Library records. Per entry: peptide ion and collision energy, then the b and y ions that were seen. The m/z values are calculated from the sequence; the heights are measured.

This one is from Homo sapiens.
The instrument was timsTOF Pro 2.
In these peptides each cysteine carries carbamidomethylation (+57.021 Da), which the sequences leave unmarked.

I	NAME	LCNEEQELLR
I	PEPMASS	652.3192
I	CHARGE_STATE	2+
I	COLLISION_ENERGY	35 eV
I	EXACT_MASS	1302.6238
288.203:999 y2
401.287:868 y3
517.208:504 b4
530.330:555 y4
658.388:666 y5
787.431:404 y6
916.473:383 y7
1030.516:515 y8
1190.547:444 y9

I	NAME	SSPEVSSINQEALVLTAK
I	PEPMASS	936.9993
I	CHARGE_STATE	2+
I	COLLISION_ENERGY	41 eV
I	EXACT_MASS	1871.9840
319.198:590 y3
401.167:874 b4
432.282:704 y4
500.235:272 b5
531.350:999 y5
587.267:307 b6
644.434:545 y6
674.299:704 b7
715.471:284 y7
787.383:670 b8
844.514:590 y8
901.426:409 b9
1086.615:818 y10
1158.527:624 b11
1199.699:238 y11
1286.731:885 y12
1373.763:238 y13
1472.832:250 y14
1698.927:624 y16

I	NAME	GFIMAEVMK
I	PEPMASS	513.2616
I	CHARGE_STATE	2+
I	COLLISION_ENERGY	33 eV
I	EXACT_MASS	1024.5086
278.153:934 y2
318.181:999 b3
377.222:738 y3
506.264:691 y4
577.301:859 y5
708.342:756 y6
821.426:430 y7

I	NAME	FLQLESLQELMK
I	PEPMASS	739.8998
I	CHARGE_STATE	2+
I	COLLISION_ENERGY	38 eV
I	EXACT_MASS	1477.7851
261.160:630 b2
278.153:999 y2
389.218:383 b3
391.237:424 y3
502.302:527 b4
520.280:349 y4
631.345:205 b5
648.339:602 y5
718.377:164 b6
761.423:287 y6
848.455:465 y7
959.520:185 b8
977.497:383 y8
1090.581:568 y9
1201.646:192 b10
1218.640:198 y10
1331.724:144 y11

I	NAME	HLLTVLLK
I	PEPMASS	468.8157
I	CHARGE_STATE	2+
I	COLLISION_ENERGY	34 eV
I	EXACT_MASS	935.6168
251.150:849 b2
260.197:999 y2
364.234:566 b3
465.282:539 b4
564.350:752 b5
677.434:407 b6
686.481:513 y6
799.565:256 y7

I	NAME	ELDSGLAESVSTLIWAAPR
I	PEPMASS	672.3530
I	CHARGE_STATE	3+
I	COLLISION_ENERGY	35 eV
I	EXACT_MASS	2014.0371
272.172:200 y2
300.666:175 y5++
343.209:266 y3
357.208:152 y6++
358.161:95 b3
414.246:169 y4
445.193:118 b4
502.214:150 b5
600.325:999 y5
615.298:166 b6
686.336:143 b7
713.409:221 y6
815.378:44 b8
826.493:166 y7
902.410:175 b9
927.541:188 y8
1001.479:78 b10
1014.573:131 y9
1113.641:67 y10
1189.558:118 b12
1200.674:141 y11

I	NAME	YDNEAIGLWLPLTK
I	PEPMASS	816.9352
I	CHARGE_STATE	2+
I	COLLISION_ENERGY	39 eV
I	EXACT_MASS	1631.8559
458.297:949 y4
522.183:612 b4
706.304:999 b6
757.461:612 y6
870.545:137 y7
876.410:512 b8
927.566:861 y8
1040.650:687 y9
1111.687:112 y10
1469.800:425 y13

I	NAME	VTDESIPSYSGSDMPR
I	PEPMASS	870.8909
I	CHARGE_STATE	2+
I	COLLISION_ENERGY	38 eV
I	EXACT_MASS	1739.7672
532.225:902 b5
645.309:291 b6
662.293:333 y6
912.388:375 y8
1096.473:999 y10
1338.570:444 b13

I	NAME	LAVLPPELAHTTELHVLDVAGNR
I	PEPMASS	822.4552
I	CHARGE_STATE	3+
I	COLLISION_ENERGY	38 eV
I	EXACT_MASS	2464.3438
284.197:549 b3
397.281:531 b4
417.220:319 y4
516.289:350 y5
547.309:443 y10++
631.316:418 y6
712.878:624 y13++
744.400:612 y7
781.408:350 y14++
843.468:144 y8
873.468:312 y16++
937.990:431 y17++
986.516:512 y18++
1035.042:999 y19++
1060.591:337 b20++
1091.584:362 y20++
1141.119:481 y21++
1176.637:331 y22++
1323.702:319 y12
1424.749:137 y13
1561.808:56 y14

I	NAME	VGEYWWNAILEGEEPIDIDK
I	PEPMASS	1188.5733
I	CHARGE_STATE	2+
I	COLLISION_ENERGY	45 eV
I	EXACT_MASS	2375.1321
490.251:943 y4
635.282:518 b5
821.362:851 b6
829.430:611 y7
1006.442:166 b8
1015.494:999 y9
1119.526:740 b9
1144.537:777 y10
1232.610:721 b10
1547.717:426 b13
1555.785:185 y14
1676.759:740 b14

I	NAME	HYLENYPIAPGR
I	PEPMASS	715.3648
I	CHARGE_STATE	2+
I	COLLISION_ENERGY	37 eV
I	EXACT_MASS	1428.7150
329.193:999 y3
610.367:333 y6
657.299:881 b5
820.362:411 b6
887.473:421 y8
1016.516:88 y9
1129.600:411 y10
1198.589:382 b10
1292.663:255 y11